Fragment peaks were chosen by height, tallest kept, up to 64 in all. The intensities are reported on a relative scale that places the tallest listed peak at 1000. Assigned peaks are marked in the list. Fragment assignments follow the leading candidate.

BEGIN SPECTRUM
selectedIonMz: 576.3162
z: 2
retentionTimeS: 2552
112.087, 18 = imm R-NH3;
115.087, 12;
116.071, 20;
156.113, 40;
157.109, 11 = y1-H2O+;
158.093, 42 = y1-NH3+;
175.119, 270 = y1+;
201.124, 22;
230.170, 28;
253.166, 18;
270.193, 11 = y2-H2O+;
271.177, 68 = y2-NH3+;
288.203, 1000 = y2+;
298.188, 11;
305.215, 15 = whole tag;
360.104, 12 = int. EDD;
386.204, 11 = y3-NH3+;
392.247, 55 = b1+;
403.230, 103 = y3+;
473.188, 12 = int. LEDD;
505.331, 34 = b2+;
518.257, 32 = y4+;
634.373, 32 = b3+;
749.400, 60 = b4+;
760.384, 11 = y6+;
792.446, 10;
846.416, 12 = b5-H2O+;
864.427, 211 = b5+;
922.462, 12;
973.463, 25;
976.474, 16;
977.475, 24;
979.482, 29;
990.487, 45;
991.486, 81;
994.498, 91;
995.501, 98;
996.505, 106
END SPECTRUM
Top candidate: [+304.2071]-SLEDDIR - 99%
Formula: C42[13C]7H83N11[15N]2O18; Theoretical neutral mass: 1150.6155 Da; Matched intensity: 75%; Backbone bonds with an ion: 6 of 6; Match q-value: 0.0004; Protein match: Annexin A4 (ANXA4, P09525); Stretches of unproven order: none

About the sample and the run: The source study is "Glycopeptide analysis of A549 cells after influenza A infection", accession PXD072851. Host proteins cross-linked to influenza A haemagglutinin were knocked down by siRNA in A549 cells, and the effect on the host proteome and on haemagglutinin glycosylation after infection was measured. Full proteome and glycopeptide-enriched samples were TMT-labelled, pooled and pre-fractionated before LC-MS/MS; these runs are full-proteome fractions of one TMT set. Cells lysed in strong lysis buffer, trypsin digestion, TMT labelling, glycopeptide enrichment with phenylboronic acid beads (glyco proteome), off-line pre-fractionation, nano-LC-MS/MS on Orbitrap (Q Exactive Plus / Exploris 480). Sample conditions: organism: Homo sapiens; influenza A virus; strain: A549; material: cells; fraction: F13. Proteins were proteolysed with trypsin. Fragmentation was done with HCD.